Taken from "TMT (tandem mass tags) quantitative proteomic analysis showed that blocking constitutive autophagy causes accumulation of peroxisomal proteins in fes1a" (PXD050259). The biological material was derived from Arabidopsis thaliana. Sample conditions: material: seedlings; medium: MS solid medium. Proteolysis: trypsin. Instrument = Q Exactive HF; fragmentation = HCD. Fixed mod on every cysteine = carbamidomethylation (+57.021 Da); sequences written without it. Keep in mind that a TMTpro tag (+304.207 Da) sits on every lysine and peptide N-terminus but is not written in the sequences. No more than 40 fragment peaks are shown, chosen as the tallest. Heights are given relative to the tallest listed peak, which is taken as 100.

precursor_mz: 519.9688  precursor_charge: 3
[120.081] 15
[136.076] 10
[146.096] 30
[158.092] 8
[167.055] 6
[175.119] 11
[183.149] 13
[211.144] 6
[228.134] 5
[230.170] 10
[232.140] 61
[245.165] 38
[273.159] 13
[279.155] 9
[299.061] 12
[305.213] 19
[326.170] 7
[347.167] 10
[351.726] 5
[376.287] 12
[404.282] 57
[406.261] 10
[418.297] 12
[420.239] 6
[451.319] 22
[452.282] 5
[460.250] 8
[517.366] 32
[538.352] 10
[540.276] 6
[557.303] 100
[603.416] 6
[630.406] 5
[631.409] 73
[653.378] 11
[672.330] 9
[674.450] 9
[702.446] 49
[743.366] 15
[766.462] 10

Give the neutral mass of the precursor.
Taking the proton mass 1.00728 off the m/z and then multiplying by 3 gives 1556.885 Da.

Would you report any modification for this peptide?
Yes (oxidation on M6).

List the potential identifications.
* LGRAEM[Oxidation]EK - 95%

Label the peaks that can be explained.
mz,ion
351.726,b4(2+)
603.416,a3
631.409,b3
674.450,a4
702.446,b4

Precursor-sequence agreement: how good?
Calculated m/z: 519.9687; error: +0.3 ppm.

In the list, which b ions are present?
b3 and b4.